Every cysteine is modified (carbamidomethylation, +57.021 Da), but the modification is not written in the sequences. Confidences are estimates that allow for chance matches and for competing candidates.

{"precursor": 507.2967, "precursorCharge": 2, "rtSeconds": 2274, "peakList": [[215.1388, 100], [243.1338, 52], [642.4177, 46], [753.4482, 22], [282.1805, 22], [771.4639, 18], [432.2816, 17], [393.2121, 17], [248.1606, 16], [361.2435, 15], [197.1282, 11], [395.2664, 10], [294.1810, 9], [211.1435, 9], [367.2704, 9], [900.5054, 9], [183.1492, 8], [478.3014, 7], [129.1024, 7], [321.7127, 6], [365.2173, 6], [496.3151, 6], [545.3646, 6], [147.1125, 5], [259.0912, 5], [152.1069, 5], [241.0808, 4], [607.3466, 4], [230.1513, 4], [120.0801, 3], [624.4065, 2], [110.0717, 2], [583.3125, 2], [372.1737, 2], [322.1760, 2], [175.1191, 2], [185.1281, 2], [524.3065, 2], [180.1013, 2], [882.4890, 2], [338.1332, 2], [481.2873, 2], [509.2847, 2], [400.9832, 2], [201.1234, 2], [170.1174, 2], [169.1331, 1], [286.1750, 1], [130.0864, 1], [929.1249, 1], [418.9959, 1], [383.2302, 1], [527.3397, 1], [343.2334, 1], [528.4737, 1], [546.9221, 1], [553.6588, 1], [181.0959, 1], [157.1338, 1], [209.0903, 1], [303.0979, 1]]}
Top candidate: LEQ(deam)PLALTK, high
Modified residues: deamidation on Q3 | Calculated monoisotopic mass: 1012.5805 Da | Precursor error: -1.6 ppm | Backbone bonds with an ion: 8 of 8 | From protein: Transcription cofactor vestigial-like protein 4 (VGLL4, Q14135) | Location: 129-137 | Precursor neutral mass: 1012.579 Da | Stretches of unproven order: none
Ion assignments: y1-H2O (129.1024), y1-NH3 (130.0864), y1 (147.1125), int LA-CO (157.1338), int PL-CO (183.1492), int LA (185.1281), int PL (211.1435), a2 (215.1388), y2-H2O (230.1513), int EQ(deam)-H2O (241.0808), b2 (243.1338), y2 (248.1606), int EQ(deam) (259.0912), int PLA (282.1805), int ALT (286.1750), y6 2+ (321.7127), y3-H2O (343.2334), y3 (361.2435), b3 (372.1737), int PLAL (395.2664), y4 (432.2816), int PLALT (496.3151), y5 (545.3646), y6-H2O (624.4065), y6 (642.4177), y7-H2O (753.4482), y7 (771.4639), y8-H2O (882.4890), y8 (900.5054)

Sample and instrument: Material from Homo sapiens was analysed. The fragments were produced by HCD.